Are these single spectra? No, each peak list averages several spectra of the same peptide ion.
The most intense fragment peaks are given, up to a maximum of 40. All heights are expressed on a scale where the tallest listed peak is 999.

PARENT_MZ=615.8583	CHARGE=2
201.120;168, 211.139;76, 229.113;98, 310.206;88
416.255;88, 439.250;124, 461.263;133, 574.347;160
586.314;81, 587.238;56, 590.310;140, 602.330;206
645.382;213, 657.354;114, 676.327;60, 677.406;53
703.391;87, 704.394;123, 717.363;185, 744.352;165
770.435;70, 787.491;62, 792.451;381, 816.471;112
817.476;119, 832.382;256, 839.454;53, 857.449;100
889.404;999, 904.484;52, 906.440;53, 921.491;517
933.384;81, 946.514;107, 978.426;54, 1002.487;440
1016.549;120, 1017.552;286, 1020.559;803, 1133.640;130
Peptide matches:
1) PIVEFALSQVK (almost certain)
Share of listed intensity explained: 44% | Bonds covered: 7 of 10
Interpreted peaks: 1020.559 (y9), 921.491 (y8), 792.451 (y7), 645.382 (y6), 201.120 (int. LS), 574.347 (y5), 461.263 (y4), 1133.640 (y10), 439.250 (b4), 657.354 (b6), 229.113 (int. VE), 310.206 (b3), 586.314 (b5), 211.139 (b2), 770.435 (b7), 839.454 (b8-H2O)

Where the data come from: Material from Zea mays was analysed. The fragments were produced by CID.